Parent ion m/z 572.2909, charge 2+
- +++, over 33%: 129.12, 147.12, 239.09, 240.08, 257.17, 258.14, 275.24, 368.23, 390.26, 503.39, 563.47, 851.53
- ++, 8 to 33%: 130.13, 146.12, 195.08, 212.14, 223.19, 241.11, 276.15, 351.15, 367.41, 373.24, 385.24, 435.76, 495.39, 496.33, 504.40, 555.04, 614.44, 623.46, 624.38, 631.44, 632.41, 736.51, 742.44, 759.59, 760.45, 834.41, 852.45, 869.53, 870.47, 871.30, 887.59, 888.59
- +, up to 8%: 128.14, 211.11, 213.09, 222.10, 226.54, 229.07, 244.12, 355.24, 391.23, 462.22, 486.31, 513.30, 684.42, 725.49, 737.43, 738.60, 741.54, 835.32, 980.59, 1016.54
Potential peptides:
  QQQQQLDQK (0.99)
Chemical formula: C46H78N16O18
Calculated mass: 1142.5680 Da
Share of listed intensity explained: 73%
Bonds covered: 7 of 8
Protein: Protein HIRA (HIRA, P54198)
Species: Homo sapiens
Order taken from the database: none
Identified fragments:
129.12,y1-H2O
147.12,y1
229.07,a2
239.09,b2-H2O
240.08,b2-NH3
257.17,b2
275.24,y2
368.23,b3-NH3
373.24,y3-NH3
385.24,b3
390.26,y3
391.23,y3 iso1
486.31,y4-NH3
495.39,b4-H2O
496.33,b4-NH3
503.39,y4
504.40,y4 iso1
513.30,b4
563.47,precursor-H2O²⁺
624.38,b5-NH3
631.44,y5
632.41,y5 iso1
736.51,b6-H2O
741.54,y6-H2O
742.44,y6-NH3
759.59,y6
760.45,y6 iso1
851.53,b7-H2O
869.53,b7 or y7-H2O
870.47,y7-NH3
871.30,y7-NH3 iso1
887.59,y7
888.59,y7 iso1
980.59,b8-NH3

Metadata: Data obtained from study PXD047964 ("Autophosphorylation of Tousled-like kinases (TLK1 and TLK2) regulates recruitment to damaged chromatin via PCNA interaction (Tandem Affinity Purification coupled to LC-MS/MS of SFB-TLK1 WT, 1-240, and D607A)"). Derived from Homo sapiens. Sample conditions: strain: HEK293T; material: cells; treatment: tandem affinity purification with SFB-TLK1 bait; extract: streptavidin and S-protein affinity purified complexes. Protease used: trypsin. Instrument of acquisition: Orbitrap Fusion Lumos. Low-resolution MS/MS; allow 0.5 m/z on fragment masses.